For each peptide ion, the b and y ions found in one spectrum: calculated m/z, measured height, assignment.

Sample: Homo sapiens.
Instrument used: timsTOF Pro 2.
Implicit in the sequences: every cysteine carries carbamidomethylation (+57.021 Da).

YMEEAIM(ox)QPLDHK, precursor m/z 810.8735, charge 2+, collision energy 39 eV
* 399.199, 100 [y3]
* 424.154, 70 [b3]
* 609.336, 70 [y5]
* 284.172, 55 [y2]
* 884.429, 44 [y7]
* 884.353, 38 [b7]
* 737.394, 31 [y6]
* 737.317, 27 [b6]
* 624.233, 14 [b5]
* 997.514, 12 [y8]

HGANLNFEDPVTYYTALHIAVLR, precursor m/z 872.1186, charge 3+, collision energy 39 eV
* 548.246, 100 [b10(2+)]
* 571.393, 59 [y5]
* 458.309, 57 [y4]
* 708.452, 53 [y6]
* 499.720, 53 [b9(2+)]
* 442.206, 49 [b8(2+)]
* 866.475, 49 [y15(2+)]
* 648.304, 48 [b12(2+)]
* 493.252, 45 [b5]
* 710.901, 45 [y12(2+)]
* 578.846, 44 [y10(2+)]
* 497.314, 43 [y9(2+)]
* 660.377, 42 [y11(2+)]
* 861.892, 42 [b15(2+)]
* 808.962, 38 [y14(2+)]
* 1095.485, 38 [b10]
* 266.125, 37 [b3]
* 380.168, 37 [b4]
* 377.685, 36 [b7(2+)]
* 760.435, 36 [y13(2+)]
* 387.271, 35 [y3]
* 288.203, 33 [y2]
* 1295.601, 31 [b12]
* 607.295, 28 [b6]
* 1114.542, 27 [b20(2+)]
* 411.271, 25 [y7(2+)]
* 892.573, 25 [y8]
* 998.433, 21 [b9]
* 597.781, 20 [b11(2+)]
* 1156.684, 19 [y10]
* 811.368, 18 [b14(2+)]
* 821.536, 18 [y7]
* 754.363, 10 [b7]
* 1061.552, 9 [y18(2+)]
* 993.620, 8 [y9]

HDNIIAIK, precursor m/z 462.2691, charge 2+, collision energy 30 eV
* 480.220, 100 [b4]
* 367.136, 60 [b3]
* 593.304, 59 [b5]
* 260.197, 50 [y2]
* 664.341, 32 [b6]
* 786.472, 30 [y7]
* 444.318, 22 [y4]
* 253.093, 18 [b2]
* 331.234, 14 [y3]
* 557.402, 12 [y5]
* 671.445, 7 [y6]
* 777.425, 6 [b7]

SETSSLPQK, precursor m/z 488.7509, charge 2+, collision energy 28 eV
* 372.224, 100 [y3]
* 760.420, 45 [y7]
* 659.372, 38 [y6]
* 830.389, 30 [b8]
* 318.130, 25 [b3]
* 217.082, 24 [b2]
* 572.340, 24 [y5]
* 275.171, 12 [y2]
* 702.330, 10 [b7]
* 889.463, 10 [y8]
* 485.308, 5 [y4]